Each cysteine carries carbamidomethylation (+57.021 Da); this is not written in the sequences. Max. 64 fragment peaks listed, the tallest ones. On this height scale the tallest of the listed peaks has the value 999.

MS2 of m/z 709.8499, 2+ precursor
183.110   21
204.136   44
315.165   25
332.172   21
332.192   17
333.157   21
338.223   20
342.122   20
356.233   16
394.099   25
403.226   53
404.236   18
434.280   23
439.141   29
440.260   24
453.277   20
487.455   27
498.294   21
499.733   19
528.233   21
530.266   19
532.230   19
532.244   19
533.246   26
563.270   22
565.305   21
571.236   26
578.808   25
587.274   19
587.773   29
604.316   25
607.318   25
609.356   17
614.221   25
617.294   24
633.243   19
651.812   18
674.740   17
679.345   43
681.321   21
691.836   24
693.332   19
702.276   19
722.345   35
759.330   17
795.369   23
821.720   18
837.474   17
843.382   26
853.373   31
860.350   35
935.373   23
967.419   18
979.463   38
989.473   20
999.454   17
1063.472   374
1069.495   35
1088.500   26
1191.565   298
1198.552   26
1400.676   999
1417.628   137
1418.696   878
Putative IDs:
#1 QVKPEDN(deam)GFAQGK [secure, 98%]
Theoretical neutral mass: 1417.6838 Da | Precursor mass error: +1.0 ppm | Share of listed intensity explained: 50% | Bonds covered: 8 of 12 | From protein: Phosphomethylpyrimidine synthase (thiC, B8GX84) | Taxon: Caulobacter vibrioides | Order taken from the database: Q1-V2, E5-D6, G8-F9, G12-K13
Peaks accounted for: [(204.136, "y2"), (315.165, "y3-NH3"), (332.192, "y3"), (338.223, "b3-H2O"), (356.233, "b3"), (403.226, "y4"), (453.277, "b4"), (499.733, "b9-H2O++"), (532.244, "y10++"), (565.305, "b5-NH3"), (587.274, "y11-H2O++"), (587.773, "y11-NH3++"), (607.318, "y6"), (679.345, "b6-H2O"), (722.345, "y7"), (999.454, "b9-NH3"), (1063.472, "y10"), (1069.495, "b10-H2O"), (1191.565, "y11"), (1198.552, "b11-NH3"), (1418.696, "precursor")]

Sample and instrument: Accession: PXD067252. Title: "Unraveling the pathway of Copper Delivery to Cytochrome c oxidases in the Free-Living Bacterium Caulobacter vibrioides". The sample was obtained from Caulobacter vibrioides NA1000. Proteolytic enzyme: trypsin. Data were collected on timsTOF Pro.